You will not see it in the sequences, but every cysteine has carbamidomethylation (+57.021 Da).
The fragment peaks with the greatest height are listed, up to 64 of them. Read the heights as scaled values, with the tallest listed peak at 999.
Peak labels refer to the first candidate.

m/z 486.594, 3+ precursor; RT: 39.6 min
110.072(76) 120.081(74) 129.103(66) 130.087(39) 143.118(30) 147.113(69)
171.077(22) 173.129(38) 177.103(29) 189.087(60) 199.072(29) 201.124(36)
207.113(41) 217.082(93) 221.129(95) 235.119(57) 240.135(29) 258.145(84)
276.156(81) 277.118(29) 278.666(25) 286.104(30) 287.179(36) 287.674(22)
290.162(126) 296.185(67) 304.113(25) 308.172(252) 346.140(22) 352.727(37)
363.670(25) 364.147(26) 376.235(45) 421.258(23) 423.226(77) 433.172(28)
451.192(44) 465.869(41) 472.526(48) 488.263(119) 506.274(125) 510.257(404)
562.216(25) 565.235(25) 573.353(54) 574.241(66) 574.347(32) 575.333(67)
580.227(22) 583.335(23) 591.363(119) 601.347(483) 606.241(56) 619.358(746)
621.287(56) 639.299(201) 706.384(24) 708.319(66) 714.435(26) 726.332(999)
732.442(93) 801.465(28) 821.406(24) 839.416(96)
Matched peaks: 147.11 [y1]; 276.16 [y2]; 423.23 [y3]; 510.26 [y4]; 639.30 [y5]; 726.33 [y6]; 363.67 [y6²⁺]; 839.42 [y7]; 308.17 [b3]; 506.27 [b5]; 619.36 [b6]; 732.44 [b7]; 129.10 [y1-H2O]; 130.09 [y1-NH3]; 258.15 [y2-H2O]; 621.29 [y5-H2O]; 708.32 [y6-H2O]; 821.41 [y7-H2O]; 290.16 [b3-H2O]; 488.26 [b5-H2O]; 601.35 [b6-H2O]; 714.44 [b7-H2O]; 801.47 [b8-H2O]; 143.12 [a2]; 591.36 [a6]; 173.13 [int. IS-CO]; 189.09 [int. SE-CO]; 199.07 [int. SE-H2O]; 201.12 [int. IS]; 217.08 [int. SE]; 235.12 [int. HP]; 277.12 [int. FQ(deam)]; 286.10 [int. SES-H2O]; 304.11 [int. SES]; 110.07 [imm. H]; 120.08 [imm. F]
Proposed peptides:
#1 GIHPTIISESFQ(deam)K 99%
Modifications: deamidation on Q12 | Chemical formula: C66H104N16O21 | Organism: Homo sapiens | Measured neutral mass: 1456.760 Da | Residues the ladder does not order: G1-H3, P4-T5

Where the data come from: The sample was obtained from Homo sapiens. Cleavage enzyme: trypsin. The data were collected using HCD fragmentation.